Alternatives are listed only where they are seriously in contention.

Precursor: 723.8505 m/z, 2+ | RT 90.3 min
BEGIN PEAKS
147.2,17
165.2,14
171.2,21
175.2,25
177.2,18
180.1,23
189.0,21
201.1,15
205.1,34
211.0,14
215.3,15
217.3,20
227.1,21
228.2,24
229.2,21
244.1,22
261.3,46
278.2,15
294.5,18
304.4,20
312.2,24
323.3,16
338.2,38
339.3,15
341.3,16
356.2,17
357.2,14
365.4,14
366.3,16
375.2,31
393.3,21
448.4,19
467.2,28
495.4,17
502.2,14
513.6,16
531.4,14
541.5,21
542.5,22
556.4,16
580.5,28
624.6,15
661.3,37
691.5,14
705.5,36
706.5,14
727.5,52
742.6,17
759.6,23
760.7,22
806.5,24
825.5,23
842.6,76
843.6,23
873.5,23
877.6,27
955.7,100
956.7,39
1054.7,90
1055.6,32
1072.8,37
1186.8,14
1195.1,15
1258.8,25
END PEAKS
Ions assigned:
955.7,y7
1054.7,y8
842.6,y6
727.5,y5
956.7,y7 M+1
338.2,y2
1055.6,y8 M+1
375.2,b4-H2O
580.5,y4
467.2,y3
1258.8,y10
175.2,y1
228.2,b3-H2O
825.5,y6-NH3
843.6,y6 M+1
393.3,b4
171.2,b2-H2O
365.4,a4
Rank 1: STGM(+15.99)VLDFIEYR, probability 99%
Modified residues: oxidation on M4; Elemental formula: C64H99N15O21S; Backbone bonds with an ion: 9 of 11; Observed mass: 1445.686 Da

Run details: The proteins had been digested by trypsin. The technique used to fragment the peptides was HCD. Fragments were measured at unit resolution, so match them within 0.5 m/z.